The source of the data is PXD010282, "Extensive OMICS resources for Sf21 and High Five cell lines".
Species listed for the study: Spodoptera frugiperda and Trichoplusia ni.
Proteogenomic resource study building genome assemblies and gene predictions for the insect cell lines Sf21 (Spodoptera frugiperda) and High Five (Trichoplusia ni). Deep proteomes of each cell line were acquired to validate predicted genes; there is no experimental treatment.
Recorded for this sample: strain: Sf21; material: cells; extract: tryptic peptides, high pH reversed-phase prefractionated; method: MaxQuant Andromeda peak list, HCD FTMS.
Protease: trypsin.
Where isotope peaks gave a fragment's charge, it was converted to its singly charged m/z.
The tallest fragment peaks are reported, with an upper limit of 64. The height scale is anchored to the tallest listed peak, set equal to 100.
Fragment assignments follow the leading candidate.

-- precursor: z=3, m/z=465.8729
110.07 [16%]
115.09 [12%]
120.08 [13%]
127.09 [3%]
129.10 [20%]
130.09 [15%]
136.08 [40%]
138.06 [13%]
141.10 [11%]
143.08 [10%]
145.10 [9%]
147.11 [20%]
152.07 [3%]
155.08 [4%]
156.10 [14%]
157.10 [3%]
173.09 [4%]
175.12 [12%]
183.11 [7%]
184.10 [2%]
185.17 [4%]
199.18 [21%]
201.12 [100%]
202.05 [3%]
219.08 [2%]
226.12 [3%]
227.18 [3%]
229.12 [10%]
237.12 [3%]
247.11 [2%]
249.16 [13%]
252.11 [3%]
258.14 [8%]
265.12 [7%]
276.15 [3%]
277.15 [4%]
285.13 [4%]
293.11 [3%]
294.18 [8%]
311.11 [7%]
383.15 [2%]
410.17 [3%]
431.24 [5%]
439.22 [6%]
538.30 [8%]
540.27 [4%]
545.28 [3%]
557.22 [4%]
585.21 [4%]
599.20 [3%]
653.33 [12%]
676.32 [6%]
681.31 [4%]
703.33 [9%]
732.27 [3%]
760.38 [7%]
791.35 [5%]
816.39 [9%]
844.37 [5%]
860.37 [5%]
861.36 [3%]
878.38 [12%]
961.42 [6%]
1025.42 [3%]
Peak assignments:
- 147.11: y1
- 294.18: y2
- 431.24: y3
- 545.28: y4
- 676.32: y5
- 791.35: y6
- 878.38: y7
- 1025.42: y8
- 229.12: b2
- 129.10: y1-H2O
- 130.09: y1-NH3
- 277.15: y2-NH3
- 860.37: y7-H2O
- 861.36: y7-NH3
- 961.42: y8-CH4SO
- 201.12: a2
- 383.15: int MNH
- 110.07: imm H
- 120.08: imm F
Interpretation: DIAAM[Oxidation]SDMNHFK (prob. 0.99)
Theoretical neutral mass: 1394.5959 Da; Measured neutral mass: 1394.597 Da; Residues whose order the peaks leave open: D1-I2